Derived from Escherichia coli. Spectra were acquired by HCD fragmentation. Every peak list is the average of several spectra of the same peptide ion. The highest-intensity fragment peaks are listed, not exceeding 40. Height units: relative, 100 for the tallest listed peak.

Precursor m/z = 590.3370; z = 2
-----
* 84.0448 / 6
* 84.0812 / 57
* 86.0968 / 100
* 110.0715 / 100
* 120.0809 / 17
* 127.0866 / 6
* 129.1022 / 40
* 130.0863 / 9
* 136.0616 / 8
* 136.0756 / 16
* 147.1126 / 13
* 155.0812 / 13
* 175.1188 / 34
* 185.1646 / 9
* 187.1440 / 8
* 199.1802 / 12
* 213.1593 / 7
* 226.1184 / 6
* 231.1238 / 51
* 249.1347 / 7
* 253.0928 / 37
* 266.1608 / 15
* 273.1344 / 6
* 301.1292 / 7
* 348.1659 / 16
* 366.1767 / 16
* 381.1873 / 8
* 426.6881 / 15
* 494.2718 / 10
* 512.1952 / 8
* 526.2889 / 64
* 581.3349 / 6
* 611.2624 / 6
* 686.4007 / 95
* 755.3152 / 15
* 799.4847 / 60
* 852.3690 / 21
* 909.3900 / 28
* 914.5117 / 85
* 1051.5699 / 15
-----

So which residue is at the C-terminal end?
That is arginine (R).

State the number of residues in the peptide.
Length: 10 residues.

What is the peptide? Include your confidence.
#1 KHDLPGLMLR (confidence 0.99)

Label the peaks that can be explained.
y1 = 175.12, y6 = 686.40, y7 = 799.48, y8 = 914.51, y9 = 1051.57, y9(2+) = 526.29, b2 = 266.16, b3 = 381.19, b4 = 494.27, b2-NH3 = 249.13, prec-H2O(2+) = 581.33, int PG-CO = 127.09, int PG = 155.08, int HD = 253.09, int HDL = 366.18, imm(K-NH3) = 84.08, imm(L/I) = 86.10, imm(H) = 110.07

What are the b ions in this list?
b2, b3 and b4.

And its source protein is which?
Constitutive lysine decarboxylase (ldcC, P52095), residues 599 to 608.